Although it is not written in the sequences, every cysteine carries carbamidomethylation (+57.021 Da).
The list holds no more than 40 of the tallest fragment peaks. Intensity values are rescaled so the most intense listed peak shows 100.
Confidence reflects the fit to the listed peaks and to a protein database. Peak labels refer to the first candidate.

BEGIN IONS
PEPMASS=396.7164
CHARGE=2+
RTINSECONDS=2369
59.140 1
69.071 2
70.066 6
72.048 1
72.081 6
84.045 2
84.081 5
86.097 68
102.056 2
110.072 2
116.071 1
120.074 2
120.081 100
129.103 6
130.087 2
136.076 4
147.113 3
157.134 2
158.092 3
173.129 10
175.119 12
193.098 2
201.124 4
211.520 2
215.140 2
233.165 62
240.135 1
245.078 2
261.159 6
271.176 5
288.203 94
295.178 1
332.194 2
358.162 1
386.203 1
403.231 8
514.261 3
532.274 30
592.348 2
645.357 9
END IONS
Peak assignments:
ion	m/z
y1 +K	147.113
y6	645.357
b2 +FL	261.159
b5 +SSP	532.274
y1-H2O	129.103
y1-NH3	130.087
b5-H2O	514.261
a2	233.165
internal LS-CO	173.129
internal LS	201.124
immonium P	70.066
immonium K-NH3	84.081
immonium L/I	86.097
immonium F	120.081
Interpretation: FLSSPNK (65%) or LFEAQGK (10%)
Neutral mass: 791.418 Da

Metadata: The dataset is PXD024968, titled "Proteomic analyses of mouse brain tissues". Organism of origin: Mus musculus. Protein digestion was performed with trypsin. Precursors were fragmented using HCD; instrument: Q Exactive HF.